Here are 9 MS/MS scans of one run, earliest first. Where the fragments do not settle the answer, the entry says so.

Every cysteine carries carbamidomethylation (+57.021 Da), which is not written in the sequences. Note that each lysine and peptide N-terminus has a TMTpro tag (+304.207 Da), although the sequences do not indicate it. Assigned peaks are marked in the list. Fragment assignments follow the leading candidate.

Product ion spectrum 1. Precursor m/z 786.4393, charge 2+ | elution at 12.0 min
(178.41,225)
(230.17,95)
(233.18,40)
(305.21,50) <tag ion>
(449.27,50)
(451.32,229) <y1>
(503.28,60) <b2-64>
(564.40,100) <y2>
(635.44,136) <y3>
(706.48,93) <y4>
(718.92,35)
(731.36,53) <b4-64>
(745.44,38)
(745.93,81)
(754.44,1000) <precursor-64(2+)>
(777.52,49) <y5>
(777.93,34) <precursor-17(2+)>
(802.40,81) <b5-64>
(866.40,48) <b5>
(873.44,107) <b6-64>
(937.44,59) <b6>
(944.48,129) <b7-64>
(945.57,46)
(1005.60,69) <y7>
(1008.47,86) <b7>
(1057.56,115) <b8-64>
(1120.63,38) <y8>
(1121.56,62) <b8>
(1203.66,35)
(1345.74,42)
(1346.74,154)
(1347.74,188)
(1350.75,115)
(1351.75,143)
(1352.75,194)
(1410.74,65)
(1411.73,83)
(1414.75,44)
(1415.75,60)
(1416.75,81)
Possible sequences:
* M(ox)DNNAAAIK: firm

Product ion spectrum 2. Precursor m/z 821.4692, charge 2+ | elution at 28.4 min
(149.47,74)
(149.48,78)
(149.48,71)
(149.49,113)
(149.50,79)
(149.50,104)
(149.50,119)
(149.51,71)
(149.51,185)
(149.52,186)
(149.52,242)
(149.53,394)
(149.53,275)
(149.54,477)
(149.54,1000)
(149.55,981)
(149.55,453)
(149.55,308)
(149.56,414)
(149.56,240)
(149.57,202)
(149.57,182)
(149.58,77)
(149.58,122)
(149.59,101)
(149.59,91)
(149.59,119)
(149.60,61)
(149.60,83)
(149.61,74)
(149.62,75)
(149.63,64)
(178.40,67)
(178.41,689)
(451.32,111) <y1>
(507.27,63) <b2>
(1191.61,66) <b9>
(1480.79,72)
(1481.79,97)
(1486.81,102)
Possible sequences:
* SDALNSAIDK: tentative

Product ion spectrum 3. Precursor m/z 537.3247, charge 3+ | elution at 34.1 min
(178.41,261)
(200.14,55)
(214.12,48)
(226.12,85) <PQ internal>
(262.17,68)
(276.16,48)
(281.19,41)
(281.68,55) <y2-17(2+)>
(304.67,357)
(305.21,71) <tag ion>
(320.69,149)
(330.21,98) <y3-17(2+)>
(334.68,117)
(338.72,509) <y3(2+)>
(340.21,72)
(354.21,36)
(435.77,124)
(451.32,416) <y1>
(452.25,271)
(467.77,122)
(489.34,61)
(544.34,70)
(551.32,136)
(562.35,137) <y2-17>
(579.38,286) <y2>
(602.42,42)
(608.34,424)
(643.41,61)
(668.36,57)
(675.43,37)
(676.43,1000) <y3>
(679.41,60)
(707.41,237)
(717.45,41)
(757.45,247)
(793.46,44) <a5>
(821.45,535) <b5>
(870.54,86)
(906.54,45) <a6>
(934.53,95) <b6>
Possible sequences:
* LGMSQIPQK: good

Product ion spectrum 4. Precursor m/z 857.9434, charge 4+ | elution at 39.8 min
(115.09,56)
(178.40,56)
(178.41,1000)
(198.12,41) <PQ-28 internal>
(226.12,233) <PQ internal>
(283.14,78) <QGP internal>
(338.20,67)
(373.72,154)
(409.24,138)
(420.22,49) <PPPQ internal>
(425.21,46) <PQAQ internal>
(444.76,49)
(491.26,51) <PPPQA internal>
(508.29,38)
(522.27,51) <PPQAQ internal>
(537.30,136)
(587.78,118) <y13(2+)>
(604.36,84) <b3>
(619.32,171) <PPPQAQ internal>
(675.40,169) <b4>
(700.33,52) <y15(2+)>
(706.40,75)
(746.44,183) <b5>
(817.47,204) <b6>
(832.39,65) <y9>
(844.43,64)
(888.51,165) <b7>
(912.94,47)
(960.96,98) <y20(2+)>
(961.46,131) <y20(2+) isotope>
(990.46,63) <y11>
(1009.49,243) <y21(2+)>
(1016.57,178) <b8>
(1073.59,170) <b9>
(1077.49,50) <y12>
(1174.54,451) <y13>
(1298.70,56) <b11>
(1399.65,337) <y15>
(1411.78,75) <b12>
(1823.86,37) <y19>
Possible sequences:
* DLAAAAAQGPQLPPPQAQPQPSGTGGGVSGQDR: firm

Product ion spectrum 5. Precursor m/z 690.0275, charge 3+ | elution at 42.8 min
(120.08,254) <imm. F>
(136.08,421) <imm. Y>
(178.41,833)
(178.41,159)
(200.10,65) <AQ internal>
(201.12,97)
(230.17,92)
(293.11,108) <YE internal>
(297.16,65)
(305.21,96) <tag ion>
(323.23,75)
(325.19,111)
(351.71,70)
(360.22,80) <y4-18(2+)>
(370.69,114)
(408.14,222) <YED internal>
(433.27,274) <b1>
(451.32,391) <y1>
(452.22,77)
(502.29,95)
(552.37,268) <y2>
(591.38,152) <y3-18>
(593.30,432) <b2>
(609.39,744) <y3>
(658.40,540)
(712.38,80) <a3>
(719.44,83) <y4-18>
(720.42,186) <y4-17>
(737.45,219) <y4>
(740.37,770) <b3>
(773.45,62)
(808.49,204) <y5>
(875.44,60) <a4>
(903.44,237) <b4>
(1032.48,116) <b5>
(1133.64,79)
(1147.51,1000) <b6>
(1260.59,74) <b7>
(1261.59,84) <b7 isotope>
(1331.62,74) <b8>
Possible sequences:
* QCFYEDIAQGTK: firm

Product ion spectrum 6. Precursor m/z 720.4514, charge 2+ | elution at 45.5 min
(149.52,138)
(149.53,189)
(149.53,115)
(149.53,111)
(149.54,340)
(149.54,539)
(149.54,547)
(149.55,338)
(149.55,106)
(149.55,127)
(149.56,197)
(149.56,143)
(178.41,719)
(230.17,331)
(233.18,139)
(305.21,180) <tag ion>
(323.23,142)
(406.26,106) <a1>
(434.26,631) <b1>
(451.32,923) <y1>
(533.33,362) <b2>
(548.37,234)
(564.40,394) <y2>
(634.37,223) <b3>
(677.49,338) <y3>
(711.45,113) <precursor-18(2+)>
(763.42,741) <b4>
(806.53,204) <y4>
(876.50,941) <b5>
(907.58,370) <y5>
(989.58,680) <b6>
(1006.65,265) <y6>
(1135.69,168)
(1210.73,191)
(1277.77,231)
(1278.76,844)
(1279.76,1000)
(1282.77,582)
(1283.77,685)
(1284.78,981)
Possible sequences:
* EVTELIK: firm

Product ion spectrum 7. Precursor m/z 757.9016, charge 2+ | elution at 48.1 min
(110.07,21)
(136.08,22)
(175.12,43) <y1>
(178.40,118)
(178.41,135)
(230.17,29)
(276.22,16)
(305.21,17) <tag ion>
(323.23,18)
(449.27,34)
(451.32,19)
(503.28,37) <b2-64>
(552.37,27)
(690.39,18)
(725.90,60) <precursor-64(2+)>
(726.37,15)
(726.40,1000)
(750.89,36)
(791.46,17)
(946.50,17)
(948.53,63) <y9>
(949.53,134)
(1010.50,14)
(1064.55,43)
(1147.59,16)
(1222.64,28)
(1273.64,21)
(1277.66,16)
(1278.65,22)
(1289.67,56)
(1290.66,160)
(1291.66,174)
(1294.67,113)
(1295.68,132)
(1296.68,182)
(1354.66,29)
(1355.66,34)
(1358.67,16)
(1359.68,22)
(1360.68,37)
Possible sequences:
* M(ox)DASLGNLFAR: tentative

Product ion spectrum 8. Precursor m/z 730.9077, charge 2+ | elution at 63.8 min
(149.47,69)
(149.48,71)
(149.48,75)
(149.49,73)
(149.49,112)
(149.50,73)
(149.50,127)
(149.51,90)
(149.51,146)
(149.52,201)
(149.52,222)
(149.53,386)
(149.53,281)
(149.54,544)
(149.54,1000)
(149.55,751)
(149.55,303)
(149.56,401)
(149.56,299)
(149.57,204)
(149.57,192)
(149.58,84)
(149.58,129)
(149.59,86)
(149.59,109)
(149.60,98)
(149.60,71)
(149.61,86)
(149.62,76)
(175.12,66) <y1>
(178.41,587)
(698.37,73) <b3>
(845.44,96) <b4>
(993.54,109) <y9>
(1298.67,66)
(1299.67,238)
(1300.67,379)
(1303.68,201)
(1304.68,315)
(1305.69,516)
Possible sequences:
* YTEFLTGLGR: good

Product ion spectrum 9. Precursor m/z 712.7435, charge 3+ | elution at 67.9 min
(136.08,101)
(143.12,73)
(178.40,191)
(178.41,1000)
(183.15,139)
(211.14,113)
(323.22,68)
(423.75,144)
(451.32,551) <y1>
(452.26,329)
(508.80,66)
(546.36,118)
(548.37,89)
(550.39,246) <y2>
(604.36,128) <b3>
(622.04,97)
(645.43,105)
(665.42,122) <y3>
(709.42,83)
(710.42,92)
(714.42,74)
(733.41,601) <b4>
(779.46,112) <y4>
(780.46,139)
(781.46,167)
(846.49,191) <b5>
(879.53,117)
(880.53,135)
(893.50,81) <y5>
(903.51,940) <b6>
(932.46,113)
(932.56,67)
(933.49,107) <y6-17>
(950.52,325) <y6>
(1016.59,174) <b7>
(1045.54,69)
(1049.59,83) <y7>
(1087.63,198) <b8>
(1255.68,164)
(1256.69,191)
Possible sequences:
* DLAEIGIAVGNNDVK: firm

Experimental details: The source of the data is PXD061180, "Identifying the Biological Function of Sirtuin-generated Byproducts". Sample source (organism): Homo sapiens. Sample conditions: strain: HCT116; material: cell lysate; extract: soluble fraction after 48-58 °C heat gradient; multiplexed treatments: water control, O-acetyl-ADP-ribose, ADP-ribose, nicotinamide, NAD, AMP (1 mM each). The proteins underwent trypsin digestion. MS instrument: Orbitrap Fusion Lumos | fragmentation: HCD.